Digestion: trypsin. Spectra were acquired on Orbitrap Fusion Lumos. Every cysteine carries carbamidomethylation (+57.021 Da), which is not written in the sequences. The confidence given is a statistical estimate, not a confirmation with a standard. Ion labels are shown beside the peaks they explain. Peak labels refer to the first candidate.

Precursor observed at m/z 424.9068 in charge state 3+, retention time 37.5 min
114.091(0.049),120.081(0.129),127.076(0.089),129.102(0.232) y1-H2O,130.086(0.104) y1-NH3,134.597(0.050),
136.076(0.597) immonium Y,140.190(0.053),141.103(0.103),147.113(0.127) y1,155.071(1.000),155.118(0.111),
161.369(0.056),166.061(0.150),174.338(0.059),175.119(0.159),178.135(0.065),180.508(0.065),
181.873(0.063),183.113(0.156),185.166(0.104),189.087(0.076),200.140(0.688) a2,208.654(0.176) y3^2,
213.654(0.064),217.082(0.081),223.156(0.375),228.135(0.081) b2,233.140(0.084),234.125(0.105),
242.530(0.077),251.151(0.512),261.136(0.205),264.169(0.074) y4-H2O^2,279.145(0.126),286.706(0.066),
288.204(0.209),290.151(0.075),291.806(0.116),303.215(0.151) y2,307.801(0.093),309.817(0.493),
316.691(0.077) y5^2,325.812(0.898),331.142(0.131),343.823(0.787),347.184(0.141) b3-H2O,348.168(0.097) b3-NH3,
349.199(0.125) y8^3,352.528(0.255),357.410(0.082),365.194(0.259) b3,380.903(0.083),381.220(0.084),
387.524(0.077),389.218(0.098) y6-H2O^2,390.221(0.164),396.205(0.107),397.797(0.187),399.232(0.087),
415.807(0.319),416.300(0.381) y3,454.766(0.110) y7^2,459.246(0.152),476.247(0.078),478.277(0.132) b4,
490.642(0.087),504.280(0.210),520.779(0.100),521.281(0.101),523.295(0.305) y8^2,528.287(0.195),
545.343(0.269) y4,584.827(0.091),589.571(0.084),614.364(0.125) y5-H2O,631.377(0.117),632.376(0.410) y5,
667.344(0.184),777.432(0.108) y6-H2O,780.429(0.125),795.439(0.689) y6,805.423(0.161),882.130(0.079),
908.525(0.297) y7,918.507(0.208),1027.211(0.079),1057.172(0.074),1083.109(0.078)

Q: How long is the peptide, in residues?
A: Its length is 10 residues.

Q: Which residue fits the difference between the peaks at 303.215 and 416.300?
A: The match is leucine or isoleucine (L/I): gap 113.085, residue mass 113.084.

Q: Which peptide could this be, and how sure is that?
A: NIHLYSELRK - firm, 99%